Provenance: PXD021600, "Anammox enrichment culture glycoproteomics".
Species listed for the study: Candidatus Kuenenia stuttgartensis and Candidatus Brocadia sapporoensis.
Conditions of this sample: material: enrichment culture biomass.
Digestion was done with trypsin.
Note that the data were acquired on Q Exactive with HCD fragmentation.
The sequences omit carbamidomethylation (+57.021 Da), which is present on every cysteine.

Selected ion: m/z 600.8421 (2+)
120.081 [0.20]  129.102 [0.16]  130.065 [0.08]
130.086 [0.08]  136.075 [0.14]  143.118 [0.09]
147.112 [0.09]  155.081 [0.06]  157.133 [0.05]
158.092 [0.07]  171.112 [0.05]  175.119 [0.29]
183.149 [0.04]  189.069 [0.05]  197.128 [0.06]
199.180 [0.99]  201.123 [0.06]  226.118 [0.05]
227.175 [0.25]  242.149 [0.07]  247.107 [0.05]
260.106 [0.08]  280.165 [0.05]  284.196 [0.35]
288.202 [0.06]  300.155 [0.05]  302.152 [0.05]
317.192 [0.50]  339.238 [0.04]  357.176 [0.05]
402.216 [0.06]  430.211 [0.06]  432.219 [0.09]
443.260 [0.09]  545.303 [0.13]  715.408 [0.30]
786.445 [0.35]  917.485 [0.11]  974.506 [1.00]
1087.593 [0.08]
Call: IIGMAGILDAAR (99%)
PTMs: none | Precursor mass error: +0.0 ppm | Bond coverage: 9 of 11 | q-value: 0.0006 | From protein: Malate dehydrogenase (mdh, A0A2C9CJS7) | Organism: Kuenenia stuttgartiensis | Measured neutral mass: 1199.670 Da
Fragment ions: internal-IG-CO at 143.118; y1-NH3 at 158.092; internal-IG at 171.112; y1 at 175.119; internal-GM at 189.069; a2 at 199.180; b2 at 227.175; internal-AGI at 242.149; internal-GMA at 260.106; b3 at 284.196; internal-LDA at 300.155; internal-IGM at 302.152; y3 at 317.192; y4 at 432.219; y5 at 545.303; y7 at 715.408; y8 at 786.445; y9 at 917.485; y10 at 974.506; y11 at 1087.593